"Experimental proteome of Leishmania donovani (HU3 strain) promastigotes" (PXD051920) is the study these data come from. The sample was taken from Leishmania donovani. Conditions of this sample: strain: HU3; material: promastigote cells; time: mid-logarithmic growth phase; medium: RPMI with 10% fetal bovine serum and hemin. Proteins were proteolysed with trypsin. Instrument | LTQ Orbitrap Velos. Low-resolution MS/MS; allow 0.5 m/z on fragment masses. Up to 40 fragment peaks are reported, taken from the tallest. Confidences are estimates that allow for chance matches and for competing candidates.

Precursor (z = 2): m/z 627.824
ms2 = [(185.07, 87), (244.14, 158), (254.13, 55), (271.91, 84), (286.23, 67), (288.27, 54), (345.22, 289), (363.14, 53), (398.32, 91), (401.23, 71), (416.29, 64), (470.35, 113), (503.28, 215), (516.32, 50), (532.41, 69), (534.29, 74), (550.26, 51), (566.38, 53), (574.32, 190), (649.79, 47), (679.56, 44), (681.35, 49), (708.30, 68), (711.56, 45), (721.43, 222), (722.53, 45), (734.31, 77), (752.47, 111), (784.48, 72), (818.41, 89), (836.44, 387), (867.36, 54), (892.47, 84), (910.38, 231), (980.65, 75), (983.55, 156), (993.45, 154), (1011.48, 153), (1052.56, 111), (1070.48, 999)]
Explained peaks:
185.07 → b2
244.14 → y2 or a3
254.13 → b3-H2O
345.22 → y3
398.32 → y4-H2O
401.23 → b4-H2O
416.29 → y4
503.28 → y5
516.32 → b5-H2O
534.29 → b5
574.32 → y6
681.35 → b6
721.43 → y7
722.53 → y7 isotope
734.31 → b7-H2O
752.47 → b7
818.41 → y8-H2O
836.44 → y8
892.47 → b9-H2O
910.38 → b9
983.55 → y9
993.45 → b10-H2O
1011.48 → b10
1052.56 → y10-H2O
1070.48 → y10
Sequence: AISFDFASATPK
Conf.: 99%
Runners-up: none
Mods: none; Intensity explained: 82%; Bond coverage: 9 of 11; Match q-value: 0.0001; Neutral mass: 1253.633 Da